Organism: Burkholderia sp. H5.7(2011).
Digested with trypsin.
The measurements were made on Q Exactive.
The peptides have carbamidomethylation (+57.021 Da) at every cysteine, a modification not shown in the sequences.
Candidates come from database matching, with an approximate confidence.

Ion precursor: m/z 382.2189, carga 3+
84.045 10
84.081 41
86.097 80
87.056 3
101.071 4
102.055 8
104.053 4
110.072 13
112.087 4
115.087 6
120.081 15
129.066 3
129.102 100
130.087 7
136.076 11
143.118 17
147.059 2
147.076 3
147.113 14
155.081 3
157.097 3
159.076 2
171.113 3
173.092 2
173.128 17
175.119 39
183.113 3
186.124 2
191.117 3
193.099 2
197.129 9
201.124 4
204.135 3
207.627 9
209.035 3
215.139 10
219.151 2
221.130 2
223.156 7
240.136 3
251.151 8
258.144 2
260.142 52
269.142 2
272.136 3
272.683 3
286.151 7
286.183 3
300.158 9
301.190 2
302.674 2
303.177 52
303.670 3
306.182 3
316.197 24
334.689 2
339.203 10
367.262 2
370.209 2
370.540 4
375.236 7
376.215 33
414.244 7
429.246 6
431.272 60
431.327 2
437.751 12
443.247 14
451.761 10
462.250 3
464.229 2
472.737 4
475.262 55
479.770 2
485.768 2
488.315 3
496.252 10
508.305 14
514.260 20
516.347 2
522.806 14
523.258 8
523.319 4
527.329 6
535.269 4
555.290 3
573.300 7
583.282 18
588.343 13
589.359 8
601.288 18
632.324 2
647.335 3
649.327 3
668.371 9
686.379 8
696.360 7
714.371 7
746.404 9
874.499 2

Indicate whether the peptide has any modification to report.
No, nothing to report.

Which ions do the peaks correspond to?
175.119 = y1 +R; 303.177 = y2 +Q; 431.272 = y3 +K; 272.683 = y4^2 +L; 316.197 = y5^2 +S; 451.761 = y7^2 +RD; 508.305 = y8^2 +I; 339.203 = y8^3; 514.260 = b4; 601.288 = b5 +S; 714.371 = b6 +L; 485.768 = b8^2 +KQ; 286.151 = y2-17; 414.244 = y3-17; 207.627 = y3-17^2; 527.329 = y4-17; 443.247 = y7-17^2; 191.117 = b3-18^2; 496.252 = b4-18; 583.282 = b5-18; 696.360 = b6-18; 102.055 = a1; 215.139 = a2; 573.300 = a5; 686.379 = a6; 376.215 = p-18^3; 173.128 = int. SL-28; 183.113 = int. SL-18; 201.124 = int. SL; 272.136 = int. RD; 84.045 = E-18 immonium; 84.081 = K-17 immonium; 86.097 = L/I immonium; 101.071 = Q immonium; 112.087 = R-17 immonium

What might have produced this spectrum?
1. EIRDSLKQR	confident